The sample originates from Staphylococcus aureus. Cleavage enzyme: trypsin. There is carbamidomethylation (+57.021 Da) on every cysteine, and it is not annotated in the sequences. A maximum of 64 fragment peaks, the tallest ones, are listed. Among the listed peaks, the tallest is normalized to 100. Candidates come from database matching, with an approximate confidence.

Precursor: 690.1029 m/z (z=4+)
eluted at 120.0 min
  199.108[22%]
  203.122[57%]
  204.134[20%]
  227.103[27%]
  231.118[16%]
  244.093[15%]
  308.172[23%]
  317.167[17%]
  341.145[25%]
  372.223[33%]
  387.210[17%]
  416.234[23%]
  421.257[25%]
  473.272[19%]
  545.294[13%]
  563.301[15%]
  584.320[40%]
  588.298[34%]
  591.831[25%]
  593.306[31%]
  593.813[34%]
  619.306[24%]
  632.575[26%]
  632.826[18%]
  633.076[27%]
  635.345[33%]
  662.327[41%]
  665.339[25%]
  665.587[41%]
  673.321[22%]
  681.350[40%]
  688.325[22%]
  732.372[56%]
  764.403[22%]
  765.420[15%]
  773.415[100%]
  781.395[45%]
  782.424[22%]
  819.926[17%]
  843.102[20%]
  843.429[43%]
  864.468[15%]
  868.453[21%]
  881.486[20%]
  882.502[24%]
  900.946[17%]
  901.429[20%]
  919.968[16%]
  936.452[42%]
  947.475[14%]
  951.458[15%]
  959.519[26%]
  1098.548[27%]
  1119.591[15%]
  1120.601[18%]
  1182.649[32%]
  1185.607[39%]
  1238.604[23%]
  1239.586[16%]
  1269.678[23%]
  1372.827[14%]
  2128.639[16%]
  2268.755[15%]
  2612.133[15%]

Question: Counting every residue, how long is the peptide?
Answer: It contains 28 residues.

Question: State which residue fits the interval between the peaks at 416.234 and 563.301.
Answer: The peaks are 147.067 apart, matching phenylalanine (F) with residue mass 147.068.

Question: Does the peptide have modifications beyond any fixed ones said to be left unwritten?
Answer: No, there is none to report.

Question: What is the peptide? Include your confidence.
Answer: {"VMGKFGDSVTTDHISPAGAIGKDTPAGK": "secure"}

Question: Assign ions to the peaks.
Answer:
  204.134 y2
  372.223 y4
  473.272 y5
  588.298 y6
  773.415 y8
  387.210 y8^2+
  1182.649 y13
  591.831 y13^2+
  1269.678 y14
  635.345 y14^2+
  868.453 y18^2+
  732.372 y23^3+
  781.395 y24^3+
  843.102 y26^3+
  632.575 y26^4+
  665.339 y27^4+
  231.118 b2
  416.234 b4
  563.301 b5
  688.325 b13^2+
  900.946 b18^2+
  936.452 b19^2+
  662.327 b20^3+
  681.350 b21^3+
  959.519 y20-18^2+
  545.294 b5-18
  203.122 a2
  199.108 int(TP)
  317.167 int(MGK)
  632.826 y26^4+ iso1
  633.076 y26^4+ iso2
  665.587 y27^4+ iso1
  843.429 y26^3+ iso1